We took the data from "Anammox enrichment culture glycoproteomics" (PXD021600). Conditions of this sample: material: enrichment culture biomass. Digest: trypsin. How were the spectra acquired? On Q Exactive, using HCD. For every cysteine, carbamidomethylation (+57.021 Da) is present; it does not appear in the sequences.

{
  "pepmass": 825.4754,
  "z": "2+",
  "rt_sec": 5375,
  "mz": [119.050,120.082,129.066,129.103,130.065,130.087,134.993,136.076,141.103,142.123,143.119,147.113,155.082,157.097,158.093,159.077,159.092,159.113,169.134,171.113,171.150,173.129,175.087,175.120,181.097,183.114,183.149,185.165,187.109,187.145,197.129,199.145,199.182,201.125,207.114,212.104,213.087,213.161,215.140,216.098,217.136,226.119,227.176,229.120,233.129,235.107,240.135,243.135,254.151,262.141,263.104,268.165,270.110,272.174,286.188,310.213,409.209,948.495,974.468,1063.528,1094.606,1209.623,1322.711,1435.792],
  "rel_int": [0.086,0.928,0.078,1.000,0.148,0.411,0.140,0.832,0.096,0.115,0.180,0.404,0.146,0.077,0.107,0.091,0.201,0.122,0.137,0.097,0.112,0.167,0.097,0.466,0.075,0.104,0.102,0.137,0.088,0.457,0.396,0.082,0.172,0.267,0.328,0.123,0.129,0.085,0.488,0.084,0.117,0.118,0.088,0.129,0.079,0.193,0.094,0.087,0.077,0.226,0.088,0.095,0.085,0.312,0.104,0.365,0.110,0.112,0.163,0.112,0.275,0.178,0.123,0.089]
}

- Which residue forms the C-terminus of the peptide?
  K = lysine.

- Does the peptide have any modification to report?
  No reportable modification.

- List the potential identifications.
  * ITLIDGVRPYLFDK (0.90)

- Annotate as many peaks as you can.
  y1-H2O 129.103; F immonium 120.082; Y immonium 136.076; b2 215.140; a2 187.145; y1-NH3 130.087; y1 147.113; b2-H2O 197.129; b3-H2O 310.213; y9 1094.606; int(ID-CO) 201.125; y2 262.141; int(FD-CO) 235.107; y10 1209.623; int(LI-CO) 199.182; int(ID) 229.120; y11 1322.711; y3 409.209; y12 1435.792; int(LI) 227.176; int(FD) 263.104; int(GV) 157.097

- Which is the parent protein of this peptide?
  Putative nitric oxide detoxifying norVW flavorubredoxin (norVW, Q1Q1M6, Kuenenia stuttgartiensis), residues 44 to 57.

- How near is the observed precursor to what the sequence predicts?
  The computed m/z is 825.4667; the error is therefore +10.5 ppm.

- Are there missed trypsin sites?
  No missed cleavages.